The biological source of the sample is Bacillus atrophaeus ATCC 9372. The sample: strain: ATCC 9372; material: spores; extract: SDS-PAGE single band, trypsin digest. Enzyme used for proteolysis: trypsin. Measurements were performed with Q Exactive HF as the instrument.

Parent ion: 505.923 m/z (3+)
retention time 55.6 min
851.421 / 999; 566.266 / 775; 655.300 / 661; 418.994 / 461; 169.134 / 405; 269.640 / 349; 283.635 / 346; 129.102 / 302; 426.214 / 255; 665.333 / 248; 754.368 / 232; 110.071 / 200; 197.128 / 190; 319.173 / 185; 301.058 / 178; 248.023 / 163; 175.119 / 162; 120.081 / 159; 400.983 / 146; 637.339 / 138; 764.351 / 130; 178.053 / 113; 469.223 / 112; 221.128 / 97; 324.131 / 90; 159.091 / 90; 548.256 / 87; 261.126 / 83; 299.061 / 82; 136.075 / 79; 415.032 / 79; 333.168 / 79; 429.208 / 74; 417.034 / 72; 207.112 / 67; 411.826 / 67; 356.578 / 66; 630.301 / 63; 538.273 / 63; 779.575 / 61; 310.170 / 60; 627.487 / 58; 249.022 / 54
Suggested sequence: GGKADHVPVWYMR - 0.99
Bond coverage: 7 of 12
Protein match: Uroporphyrinogen decarboxylase (hemE, A0ABM5LUQ1)
Position in protein: 15-27
Neutral mass: 1514.747 Da
Stretches of unproven order: G1-D5, Y11-M12
Annotation:
851.421 / 999 y_6; 566.266 / 775 b_6; 655.300 / 661 y_4; 418.994 / 461 none; 169.134 / 405 int(VP-CO); 269.640 / 349 none; 283.635 / 346 b_6²⁺; 129.102 / 302 none; 426.214 / 255 y_6²⁺; 665.333 / 248 b_7; 754.368 / 232 y_5; 110.071 / 200 imm(H); 197.128 / 190 int(VP); 319.173 / 185 none; 301.058 / 178 none; 248.023 / 163 none; 175.119 / 162 y_1; 120.081 / 159 none; 400.983 / 146 none; 637.339 / 138 a_7; 764.351 / 130 none; 178.053 / 113 none; 469.223 / 112 y_3; 221.128 / 97 none; 324.131 / 90 int(ADH); 159.091 / 90 imm(W); 548.256 / 87 b_6-H2O; 261.126 / 83 none; 299.061 / 82 none; 136.075 / 79 imm(Y); 415.032 / 79 none; 333.168 / 79 b_7²⁺; 429.208 / 74 b_5; 417.034 / 72 none; 207.112 / 67 none; 411.826 / 67 none; 356.578 / 66 none; 630.301 / 63 none; 538.273 / 63 a_6; 779.575 / 61 none; 310.170 / 60 none; 627.487 / 58 none; 249.022 / 54 none